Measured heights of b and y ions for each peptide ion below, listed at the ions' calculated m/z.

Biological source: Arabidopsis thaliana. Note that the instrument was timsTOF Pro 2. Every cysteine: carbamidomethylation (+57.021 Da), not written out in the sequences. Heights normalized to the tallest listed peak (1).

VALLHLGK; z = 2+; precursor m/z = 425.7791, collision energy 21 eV
317.22:0.964 y3
454.28:0.621 y4
534.34:0.651 b5
567.36:0.580 y5
647.42:0.746 b6
680.45:1.000 y6
751.48:0.562 y7

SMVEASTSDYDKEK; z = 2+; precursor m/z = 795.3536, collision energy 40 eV
219.08:0.568 b2
318.15:0.884 b3
447.19:0.465 b4
518.23:0.522 b5
519.28:0.684 y4
605.26:0.594 b6
682.34:1.000 y5
706.31:0.478 b7
797.37:0.510 y6
884.40:0.548 y7
985.45:0.490 y8
1072.48:0.910 y9
1143.52:0.239 y10
1272.56:0.522 y11
1371.63:0.439 y12

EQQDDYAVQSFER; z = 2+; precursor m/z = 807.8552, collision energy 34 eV
258.11:1.000 b2
304.16:0.886 y2
538.26:0.700 y4
666.32:0.493 y5
765.39:0.421 y6
779.28:0.593 b6
836.43:0.729 y7
850.32:0.636 b7
949.39:0.436 b8
999.49:0.457 y8
1114.52:0.393 y9
1229.54:0.157 y10

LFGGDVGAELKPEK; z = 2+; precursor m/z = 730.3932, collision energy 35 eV
261.16:0.692 b2
276.16:1.000 y2
318.18:0.815 b3
373.21:0.706 y3
490.23:0.336 b5
501.30:0.726 y4
743.43:0.294 y6
814.47:0.938 y7
846.40:0.356 b9
871.49:0.322 y8
959.48:0.623 b10
970.56:0.623 y9
1087.58:0.726 b11
1199.63:0.596 y12

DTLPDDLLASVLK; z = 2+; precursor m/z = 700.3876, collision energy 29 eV
446.30:0.133 y4
630.42:0.807 y6
743.50:0.964 y7
858.53:0.783 y8
973.56:0.723 y9
1070.61:1.000 y10
1183.69:0.735 y11

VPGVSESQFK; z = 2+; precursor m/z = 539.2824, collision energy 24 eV
294.18:0.748 y2
353.22:0.675 b4
509.27:0.732 y4
638.31:0.569 y5
725.35:0.512 y6
824.41:0.553 y7
881.44:1.000 y8
978.49:0.895 y9

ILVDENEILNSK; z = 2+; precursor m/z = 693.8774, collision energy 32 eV
441.27:0.925 b4
574.36:0.500 y5
813.40:0.223 b7
817.44:1.000 y7
946.48:0.404 y8
1061.51:0.713 y9
1160.58:0.617 y10

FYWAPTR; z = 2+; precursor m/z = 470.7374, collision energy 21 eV
373.22:0.692 y3
444.26:0.993 y4
568.26:0.637 b4
630.34:1.000 y5
793.40:0.377 y6

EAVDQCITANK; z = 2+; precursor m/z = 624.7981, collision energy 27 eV
433.24:0.942 y4
546.32:0.712 y5
703.27:0.828 b6
706.36:1.000 y6
834.41:0.575 y7
949.44:0.460 y8
1048.51:1.000 y9
1119.55:0.965 y10

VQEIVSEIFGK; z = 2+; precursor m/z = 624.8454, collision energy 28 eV
351.20:1.000 y3
357.18:0.444 b3
680.36:0.495 y6
779.43:0.455 y7
892.51:0.424 y8
1021.56:0.495 y9
1102.58:0.151 b10
1149.61:0.374 y10

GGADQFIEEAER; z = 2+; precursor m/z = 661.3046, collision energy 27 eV
301.11:0.389 b4
304.16:0.239 y2
375.20:0.504 y3
429.17:0.393 b5
504.24:1.000 y4
576.24:0.564 b6
633.28:0.859 y5
689.33:0.380 b7
746.37:0.632 y6
818.37:0.530 b8
893.44:0.491 y7
1018.45:0.252 b10
1021.49:0.286 y8
1136.52:0.252 y9

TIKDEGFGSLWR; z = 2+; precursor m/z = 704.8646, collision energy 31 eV
458.26:0.183 b4
561.31:0.758 y4
587.30:0.733 b5
618.34:1.000 y5
765.40:0.258 y6
822.43:0.833 y7
935.45:0.775 b9
951.47:0.467 y8
1066.50:0.733 y9
1194.59:0.458 y10

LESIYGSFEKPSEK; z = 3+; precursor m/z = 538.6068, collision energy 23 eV
243.13:0.614 b2
330.17:0.509 b3
460.24:0.912 y4
504.75:0.222 y9²⁺
586.29:1.000 y10²⁺
588.34:0.404 y5
642.83:0.994 y11²⁺
686.34:1.000 y12²⁺
717.38:0.831 y6
750.86:0.965 y13²⁺
864.45:0.427 y7
951.48:0.292 y8
1008.50:0.433 y9
1171.56:0.573 y10

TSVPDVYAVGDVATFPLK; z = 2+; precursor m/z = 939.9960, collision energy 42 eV
504.32:1.000 y4
599.30:0.672 b6
605.37:0.756 y5
833.40:0.275 b8
932.47:0.427 b9
947.52:0.374 y9
1046.59:0.282 y10
1280.69:0.542 y12